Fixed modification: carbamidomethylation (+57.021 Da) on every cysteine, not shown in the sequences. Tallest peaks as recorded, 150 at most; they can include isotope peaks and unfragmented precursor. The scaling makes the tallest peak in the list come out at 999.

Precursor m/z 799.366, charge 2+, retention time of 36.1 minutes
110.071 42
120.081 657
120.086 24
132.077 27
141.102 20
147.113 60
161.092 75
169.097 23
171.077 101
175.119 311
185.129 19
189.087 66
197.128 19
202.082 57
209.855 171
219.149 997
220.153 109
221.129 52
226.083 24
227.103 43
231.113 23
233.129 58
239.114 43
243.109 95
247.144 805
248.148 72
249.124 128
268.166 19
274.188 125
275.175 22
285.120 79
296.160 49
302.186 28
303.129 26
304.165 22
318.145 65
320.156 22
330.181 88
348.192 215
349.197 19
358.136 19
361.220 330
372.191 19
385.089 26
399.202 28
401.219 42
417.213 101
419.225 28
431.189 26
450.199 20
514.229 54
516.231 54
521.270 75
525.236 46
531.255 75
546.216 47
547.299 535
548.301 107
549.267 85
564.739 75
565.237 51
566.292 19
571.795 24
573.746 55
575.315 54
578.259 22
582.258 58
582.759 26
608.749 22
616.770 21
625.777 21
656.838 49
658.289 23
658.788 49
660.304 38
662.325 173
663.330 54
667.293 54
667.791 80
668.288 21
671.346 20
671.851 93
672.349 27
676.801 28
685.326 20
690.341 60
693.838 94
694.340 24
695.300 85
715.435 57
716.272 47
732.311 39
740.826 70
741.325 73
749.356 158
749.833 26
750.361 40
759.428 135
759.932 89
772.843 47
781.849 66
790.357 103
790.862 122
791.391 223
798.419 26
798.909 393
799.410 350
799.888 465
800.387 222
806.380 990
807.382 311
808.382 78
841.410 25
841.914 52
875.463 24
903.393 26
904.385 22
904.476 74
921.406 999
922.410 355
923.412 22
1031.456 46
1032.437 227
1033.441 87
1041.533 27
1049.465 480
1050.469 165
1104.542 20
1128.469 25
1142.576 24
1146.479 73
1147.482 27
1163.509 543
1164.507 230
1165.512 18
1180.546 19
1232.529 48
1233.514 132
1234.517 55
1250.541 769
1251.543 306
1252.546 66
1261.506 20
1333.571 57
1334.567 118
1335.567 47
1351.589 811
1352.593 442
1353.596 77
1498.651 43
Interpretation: VFTSNQN[+0.9840]GSDWSVR
Estimated probability: 99%
Alternatives: none close
Bond coverage: 13 of 13; Protein: Probable thylakoid lumen protein sll0997 (sll0997, P73126); Residues the ladder does not order: none
Peak identities: 921.41 is y8, 219.15 is a2, 806.38 is y7, 1351.59 is y12, 247.14 is b2, 1250.54 is y11, 120.08 is immonium F, 1163.51 is y10, 547.30 is y4, 1049.47 is y9, 1352.59 is y12 13C, 922.41 is y8 13C, 361.22 is y3, 175.12 is y1, 807.38 is y7 13C, 1251.54 is y11 13C, 1164.51 is y10 13C, 1032.44 is y9-NH3, 348.19 is b3, 662.33 is y5, 1050.47 is y9 13C, 749.36 is y6, 1233.51 is y11-NH3, 249.12 is internal FT, 274.19 is y2, 790.86 is prec-H2O 2+ 13C, 1334.57 is y12-NH3, 220.15 is a2 13C, 548.30 is y4 13C, 790.36 is prec-H2O 2+, 417.21 is b4-H2O, 171.08 is internal TS-H2O, 243.11 is internal NQ, 330.18 is b3-H2O, 1033.44 is y9-NH3 13C, 549.27 is b5, 667.79 is y12-NH3 2+, 285.12 is internal TSN-H2O, 808.38 is y7 13C2, 1353.60 is y12 13C2, 531.26 is b5-H2O, 521.27 is a5, 161.09 is internal TS-CO, 1146.48 is y10-NH3, 741.33 is y13-NH3 2+, 248.15 is b2 13C, 740.83 is y13-H2O 2+, 189.09 is internal TS, 1252.55 is y11 13C2, 582.26 is y10 2+, 202.08 is internal SN, 1333.57 is y12-H2O, 1234.52 is y11-NH3 13C, 573.75 is y10-NH3 2+, 663.33 is y5 13C, 516.23 is y9-H2O 2+, 667.29 is y12-H2O 2+, 221.13 is internal FT-CO, 1232.53 is y11-H2O, 1335.57 is y12-NH3 13C, 525.24 is y9 2+, 1031.46 is y9-H2O, 1498.65 is y13, 750.36 is y6 13C, 660.30 is b6-NH3, 1147.48 is y10-NH3 13C, 903.39 is y8-H2O, 749.83 is y13 2+, 431.19 is internal TSNQ, 582.76 is y10 2+ 13C, 303.13 is internal TSN, 231.11 is internal FT-H2O, 904.39 is y8-NH3, 923.41 is y8 13C2, 616.77 is y11-H2O 2+, 668.29 is y12-NH3 2+ 13C, 625.78 is y11 2+, 450.20 is internal FTSN, 349.20 is b3 13C, 358.14 is internal NQN[+0.9840], 1165.51 is y10 13C2

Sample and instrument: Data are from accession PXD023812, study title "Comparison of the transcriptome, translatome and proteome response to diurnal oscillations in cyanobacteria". In terms of species, the sample is from Synechocystis sp. PCC 6803 substr. GT-I. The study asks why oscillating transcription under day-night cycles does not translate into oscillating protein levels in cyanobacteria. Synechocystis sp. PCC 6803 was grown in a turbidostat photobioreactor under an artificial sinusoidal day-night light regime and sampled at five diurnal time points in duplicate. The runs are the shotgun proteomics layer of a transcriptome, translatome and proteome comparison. Recorded for this sample: strain: PCC 6803 substrain GT-I; material: cells; medium: BG-11; setting: turbidostat photobioreactor, artificial day-night light regime, 7% CO2. Protease used: trypsin. The fragmentation method was HCD, and the measurements were made on Q Exactive HF.